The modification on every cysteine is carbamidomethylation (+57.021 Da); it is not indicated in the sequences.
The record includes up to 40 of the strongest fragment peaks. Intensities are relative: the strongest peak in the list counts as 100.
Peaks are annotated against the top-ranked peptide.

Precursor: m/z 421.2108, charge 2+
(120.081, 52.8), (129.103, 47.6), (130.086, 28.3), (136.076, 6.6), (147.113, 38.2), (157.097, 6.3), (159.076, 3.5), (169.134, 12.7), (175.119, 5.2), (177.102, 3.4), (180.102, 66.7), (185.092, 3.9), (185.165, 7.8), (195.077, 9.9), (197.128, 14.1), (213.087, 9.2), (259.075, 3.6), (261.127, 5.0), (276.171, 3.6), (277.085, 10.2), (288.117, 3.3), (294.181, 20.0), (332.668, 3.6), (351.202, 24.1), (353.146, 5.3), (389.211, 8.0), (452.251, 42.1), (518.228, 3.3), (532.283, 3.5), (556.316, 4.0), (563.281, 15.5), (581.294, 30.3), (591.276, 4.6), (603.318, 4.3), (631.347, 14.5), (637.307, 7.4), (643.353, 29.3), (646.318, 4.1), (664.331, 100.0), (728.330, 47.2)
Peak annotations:
- y1, 147.113
- y2, 294.181
- y3, 351.202
- y4, 452.251
- y5, 581.294
- y6, 728.330
- b2, 261.127
- y1-H2O, 129.103
- y1-NH3, 130.086
- y2-H2O, 276.171
- y5-H2O, 563.281
- y6-CH4SO, 664.331
- b2-CH4SO, 197.128
- precursor-CH4SO++, 389.211
- TG internal, 159.076
- M[Oxidation]E-H2O internal, 259.075
- M[Oxidation]E internal, 277.085
- ETG internal, 288.117
- F immonium, 120.081
First choice: IM[Oxidation]ETGFK
Match confidence: 0.99
Mods: oxidation on M2; Mass error: +2.3 ppm; Bonds covered: 6 of 6; Protein: Peptidase S9 prolyl oligopeptidase active sitedomain-containing protein (TPE_2272, S6A4T1); Residues: 220-226

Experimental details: The sample: organism: Treponema pedis; material: cell pellet. Enzyme used for proteolysis: trypsin. Spectra were acquired on Q Exactive.